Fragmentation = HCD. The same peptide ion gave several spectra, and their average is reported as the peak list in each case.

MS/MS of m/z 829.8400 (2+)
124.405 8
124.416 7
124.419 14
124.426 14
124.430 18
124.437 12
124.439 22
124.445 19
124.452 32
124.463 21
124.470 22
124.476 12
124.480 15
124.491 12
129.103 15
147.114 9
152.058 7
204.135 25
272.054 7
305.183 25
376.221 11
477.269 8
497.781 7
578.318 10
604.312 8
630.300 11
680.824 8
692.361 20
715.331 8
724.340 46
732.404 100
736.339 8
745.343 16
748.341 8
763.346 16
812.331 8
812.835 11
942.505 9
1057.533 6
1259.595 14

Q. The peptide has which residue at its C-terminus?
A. It is lysine (K).

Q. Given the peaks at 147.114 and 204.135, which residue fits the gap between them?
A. The step is 57.021; glycine (G) has residue mass 57.021 and matches it.

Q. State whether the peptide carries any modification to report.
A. Yes. Reportable: phosphorylation on S2.

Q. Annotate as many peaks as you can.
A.
147.11 y1+ +K
204.14 y2+ +G
305.18 y3+ +T
376.22 y4+ +A
477.27 y5+ +T
578.32 y6+ +T
692.36 y7+ +N
942.51 y9+ +IH
1057.53 y10+ +D
1259.60 y12+ +SD
630.30 y12++
680.82 y13++ +T
129.10 y1-H2O+
715.33 y14-H3PO4++

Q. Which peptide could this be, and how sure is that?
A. MS[Phospho]TSDDIHNTTATGK, strong; alternatively MST[Phospho]SDDIHNTTATGK, very weak

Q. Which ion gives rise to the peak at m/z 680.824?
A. Assignment for m/z 680.824: y13++, i.e. the last 13 residues (TSDDIHNTTATGK), charge 2+.

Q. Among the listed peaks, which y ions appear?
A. y1, y2, y3, y4, y5, y6, y7, y9, y10, y12 and y13.

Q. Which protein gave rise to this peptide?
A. Catalase-peroxidase (katG, P13029), residues 1 to 15.